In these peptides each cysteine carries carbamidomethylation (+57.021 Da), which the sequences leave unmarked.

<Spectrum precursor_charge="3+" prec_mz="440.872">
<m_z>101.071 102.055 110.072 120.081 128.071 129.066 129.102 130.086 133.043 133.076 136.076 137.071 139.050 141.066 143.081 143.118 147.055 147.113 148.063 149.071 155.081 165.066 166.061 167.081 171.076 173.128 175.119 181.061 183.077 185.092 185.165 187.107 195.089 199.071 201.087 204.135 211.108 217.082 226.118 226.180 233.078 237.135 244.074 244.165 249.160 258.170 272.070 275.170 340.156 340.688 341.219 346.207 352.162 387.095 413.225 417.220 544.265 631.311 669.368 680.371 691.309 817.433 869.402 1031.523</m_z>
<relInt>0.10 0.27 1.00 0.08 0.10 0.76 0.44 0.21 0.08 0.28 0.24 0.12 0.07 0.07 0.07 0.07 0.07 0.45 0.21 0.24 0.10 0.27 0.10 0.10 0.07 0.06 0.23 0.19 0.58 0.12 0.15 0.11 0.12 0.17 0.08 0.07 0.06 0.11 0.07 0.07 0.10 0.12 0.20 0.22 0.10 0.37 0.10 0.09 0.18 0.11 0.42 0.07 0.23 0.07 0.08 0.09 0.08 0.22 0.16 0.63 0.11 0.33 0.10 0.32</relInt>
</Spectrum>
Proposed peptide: ECDVHPQNPPK
Probability: 95%
PTMs: only the fixed ones | Molecular formula: C55H85N17O19S | Theoretical neutral mass: 1319.5928 Da | Matched intensity: 41% | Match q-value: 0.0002
Matched peaks: 147.113: y1, 244.165: y2, 341.219: y3, 680.371: y6, 340.688: y6(2+), 817.433: y7, 1031.523: y9, 129.102: y1-H2O, 130.086: y1-NH3, 272.070: b2-H2O, 387.095: b3-H2O, 102.055: a1, 352.162: int(DVH), 101.071: imm Q, 110.072: imm H, 133.043: imm C(cam)

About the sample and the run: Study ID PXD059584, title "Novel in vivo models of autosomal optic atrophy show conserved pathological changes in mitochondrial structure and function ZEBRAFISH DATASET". The sample is from Danio rerio. Recorded for this sample: material: larval heads. Digestion was done with trypsin. Measured on Q Exactive. Processing: isotope clusters collapsed and converted to charge 1; other peaks left as measured.